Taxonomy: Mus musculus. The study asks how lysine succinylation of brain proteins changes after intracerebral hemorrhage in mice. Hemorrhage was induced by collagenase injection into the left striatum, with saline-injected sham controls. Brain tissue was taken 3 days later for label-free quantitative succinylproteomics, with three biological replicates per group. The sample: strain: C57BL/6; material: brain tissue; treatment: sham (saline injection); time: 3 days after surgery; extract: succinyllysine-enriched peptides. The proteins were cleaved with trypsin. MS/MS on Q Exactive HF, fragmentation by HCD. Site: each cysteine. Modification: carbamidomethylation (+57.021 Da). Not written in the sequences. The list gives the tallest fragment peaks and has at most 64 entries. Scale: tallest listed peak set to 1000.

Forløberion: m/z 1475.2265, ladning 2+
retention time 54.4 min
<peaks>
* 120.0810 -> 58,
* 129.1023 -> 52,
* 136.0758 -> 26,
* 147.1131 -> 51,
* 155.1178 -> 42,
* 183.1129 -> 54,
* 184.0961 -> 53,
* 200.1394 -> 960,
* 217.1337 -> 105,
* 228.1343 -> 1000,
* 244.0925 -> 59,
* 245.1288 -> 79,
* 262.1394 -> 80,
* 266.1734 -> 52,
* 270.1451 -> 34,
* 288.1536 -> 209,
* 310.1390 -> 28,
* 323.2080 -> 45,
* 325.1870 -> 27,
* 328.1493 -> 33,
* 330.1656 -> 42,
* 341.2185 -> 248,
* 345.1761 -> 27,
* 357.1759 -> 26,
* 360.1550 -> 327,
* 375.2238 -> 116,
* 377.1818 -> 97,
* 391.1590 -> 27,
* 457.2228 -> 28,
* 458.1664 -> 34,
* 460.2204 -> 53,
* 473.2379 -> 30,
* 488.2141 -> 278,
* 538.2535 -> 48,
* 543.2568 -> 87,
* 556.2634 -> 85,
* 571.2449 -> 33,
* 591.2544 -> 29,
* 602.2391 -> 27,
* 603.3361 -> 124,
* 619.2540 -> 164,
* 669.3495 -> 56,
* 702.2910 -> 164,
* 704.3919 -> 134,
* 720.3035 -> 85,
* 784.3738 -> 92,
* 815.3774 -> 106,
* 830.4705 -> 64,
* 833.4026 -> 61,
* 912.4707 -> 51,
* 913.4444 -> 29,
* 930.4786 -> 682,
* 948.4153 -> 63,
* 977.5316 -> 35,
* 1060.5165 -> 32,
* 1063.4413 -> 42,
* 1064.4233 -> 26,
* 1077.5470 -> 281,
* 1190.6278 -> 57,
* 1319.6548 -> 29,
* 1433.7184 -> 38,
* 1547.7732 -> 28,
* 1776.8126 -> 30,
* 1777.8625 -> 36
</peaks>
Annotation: y_1+ +K (147.1131); y_2+ +D (262.1394); y_3+ +L (375.2238); y_4+ +K[Succinyl] (603.3361); y_7+ +PET (930.4786); y_8+ +F (1077.5470); y_9+ +I (1190.6278); y_11+ +NE (1433.7184); b_2+ +NI (228.1343); b_3+ +I (341.2185); b_9+ (1060.5165); y_1-H2O+ (129.1023); y_7-H2O+ (912.4707); y_7-NH3+ (913.4444); b_3-H2O+ (323.2080); a_2+ (200.1394); int(PF-CO) (217.1337); int(DQ) (244.0925); int(PF) (245.1288); int(PET-H2O) (310.1390); int(PET) (328.1493); int(TK[Succinyl]) (330.1656); int(LNE) (357.1759); int(PFD) (360.1550); int(FDQ) (391.1590); int(IPFD) (473.2379); int(PFDQ) (488.2141); int(PETK[Succinyl]) (556.2634); int(PFDQM) (619.2540); int(PETK[Succinyl]L) (669.3495); int(PFDQMT) (720.3035); int(PETK[Succinyl]LD) (784.3738); Imm-F (120.0810)
Best hit: NIIPFDQMTIDDLNEIFPETK[Succinyl]LDK [99%]
Share of listed intensity explained: 75%
Cleavages seen: 11 of 23
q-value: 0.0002
From protein: ATP synthase peripheral stalk subunit d, mitochondrial (Atp5pd, Q9DCX2)
Position in protein: 124-147
Taxon: Mus musculus